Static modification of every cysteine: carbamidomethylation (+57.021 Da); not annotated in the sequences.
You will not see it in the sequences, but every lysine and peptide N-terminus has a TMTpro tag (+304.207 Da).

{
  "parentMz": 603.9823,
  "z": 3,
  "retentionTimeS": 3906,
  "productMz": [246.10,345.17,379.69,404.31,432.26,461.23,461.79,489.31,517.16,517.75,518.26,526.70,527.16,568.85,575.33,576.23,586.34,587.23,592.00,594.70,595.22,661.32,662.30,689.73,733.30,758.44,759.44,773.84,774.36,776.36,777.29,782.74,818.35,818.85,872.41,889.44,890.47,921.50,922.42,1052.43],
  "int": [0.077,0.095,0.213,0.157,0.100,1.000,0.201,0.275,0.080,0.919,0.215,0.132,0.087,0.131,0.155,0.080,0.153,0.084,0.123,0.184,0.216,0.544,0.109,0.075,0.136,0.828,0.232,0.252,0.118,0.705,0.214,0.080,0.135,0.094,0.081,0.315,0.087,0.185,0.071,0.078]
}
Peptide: VPDAAYLN[Deamidated]GDGSVAR
P(correct): 0.98
Modified residues: deamidation on N8
Theoretical neutral mass: 1808.9229 Da
Cleavages seen: 10 of 14
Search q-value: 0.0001
Organism: Streptomyces formicae
Annotated peaks: b6²⁺ = 461.23, b7²⁺ = 517.75, b5 = 758.44, y8 = 776.36, y7 or b10²⁺ = 661.32, y9 = 889.44, y5 = 489.31, b5+i = 759.44, y8+i = 777.29, y8-H2O²⁺ or b5²⁺ = 379.69, b6 = 921.50, b1 = 404.31, b8²⁺ = 575.33, y6-H2O = 586.34, b12²⁺ = 733.30, b14²⁺ = 818.35, y10²⁺ = 526.70, y4 = 432.26, y3 = 345.17, y9+i = 890.47, y9-NH3 = 872.41, y10 = 1052.43, y2 = 246.10, b11²⁺ = 689.73, b6+i = 922.42

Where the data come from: The analysed material came from Streptomyces formicae. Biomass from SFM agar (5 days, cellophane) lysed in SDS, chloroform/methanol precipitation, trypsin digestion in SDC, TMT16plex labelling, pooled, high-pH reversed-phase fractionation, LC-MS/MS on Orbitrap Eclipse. Experimental condition: material: whole-cell biomass; medium: SFM agar; time: 5 days growth. Digestion of the proteins employed trypsin. MS instrument: Orbitrap Eclipse | fragmentation: CID. Expect fragment mass errors of up to 0.5 m/z.